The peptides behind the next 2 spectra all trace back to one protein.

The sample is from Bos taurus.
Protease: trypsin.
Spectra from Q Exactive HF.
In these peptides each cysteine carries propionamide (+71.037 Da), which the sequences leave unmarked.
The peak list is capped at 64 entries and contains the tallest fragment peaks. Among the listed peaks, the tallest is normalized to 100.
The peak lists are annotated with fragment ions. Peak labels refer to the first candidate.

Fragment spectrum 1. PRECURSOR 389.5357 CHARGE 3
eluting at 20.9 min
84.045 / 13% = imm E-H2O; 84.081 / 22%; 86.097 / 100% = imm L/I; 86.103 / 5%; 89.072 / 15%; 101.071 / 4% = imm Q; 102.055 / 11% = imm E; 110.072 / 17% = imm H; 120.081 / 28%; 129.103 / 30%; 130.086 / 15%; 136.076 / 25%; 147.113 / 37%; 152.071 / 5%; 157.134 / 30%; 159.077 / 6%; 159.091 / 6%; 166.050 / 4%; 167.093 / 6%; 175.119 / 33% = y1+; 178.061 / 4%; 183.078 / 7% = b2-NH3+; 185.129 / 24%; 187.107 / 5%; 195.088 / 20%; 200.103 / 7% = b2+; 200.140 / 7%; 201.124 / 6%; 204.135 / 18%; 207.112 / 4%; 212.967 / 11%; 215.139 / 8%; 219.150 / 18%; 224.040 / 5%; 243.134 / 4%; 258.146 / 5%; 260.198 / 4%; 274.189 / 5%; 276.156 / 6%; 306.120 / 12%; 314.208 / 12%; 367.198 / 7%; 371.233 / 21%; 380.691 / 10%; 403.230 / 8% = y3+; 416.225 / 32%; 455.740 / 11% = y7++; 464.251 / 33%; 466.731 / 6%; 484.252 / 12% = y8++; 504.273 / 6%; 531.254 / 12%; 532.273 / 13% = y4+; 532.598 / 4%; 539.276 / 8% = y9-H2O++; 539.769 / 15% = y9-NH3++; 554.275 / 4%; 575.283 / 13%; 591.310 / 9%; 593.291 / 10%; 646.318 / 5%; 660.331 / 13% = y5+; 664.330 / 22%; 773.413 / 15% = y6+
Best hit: AQGHLQELDR - near certain
Another precursor seems to contribute: LAEPYGK (2+, m/z 389.21): y1+ 147.113, b2+ 185.129, y2+ 204.135, y3+ 367.198, y4+ 464.251, y5+ 593.291, y6+ 664.330

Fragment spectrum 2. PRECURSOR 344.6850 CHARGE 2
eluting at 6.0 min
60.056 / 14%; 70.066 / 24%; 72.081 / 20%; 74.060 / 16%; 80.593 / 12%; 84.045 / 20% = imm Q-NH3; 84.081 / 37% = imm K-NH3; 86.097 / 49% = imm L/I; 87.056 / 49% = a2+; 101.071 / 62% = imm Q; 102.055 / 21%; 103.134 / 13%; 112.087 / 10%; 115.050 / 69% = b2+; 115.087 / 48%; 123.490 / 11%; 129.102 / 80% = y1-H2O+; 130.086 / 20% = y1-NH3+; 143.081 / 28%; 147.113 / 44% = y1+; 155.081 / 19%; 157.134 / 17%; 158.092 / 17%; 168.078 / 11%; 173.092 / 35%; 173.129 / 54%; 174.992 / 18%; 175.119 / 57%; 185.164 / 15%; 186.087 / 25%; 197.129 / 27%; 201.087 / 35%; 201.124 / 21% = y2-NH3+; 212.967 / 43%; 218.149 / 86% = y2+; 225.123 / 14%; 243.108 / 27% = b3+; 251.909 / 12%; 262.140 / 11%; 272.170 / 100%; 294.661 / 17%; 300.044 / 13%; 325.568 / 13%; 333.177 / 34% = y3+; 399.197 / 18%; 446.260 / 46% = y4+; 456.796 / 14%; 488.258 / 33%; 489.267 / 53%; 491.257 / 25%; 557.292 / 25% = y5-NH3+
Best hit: GGQIDAK - near certain

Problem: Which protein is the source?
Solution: Ankyrin 2 (ANK2, A0AAA9T728).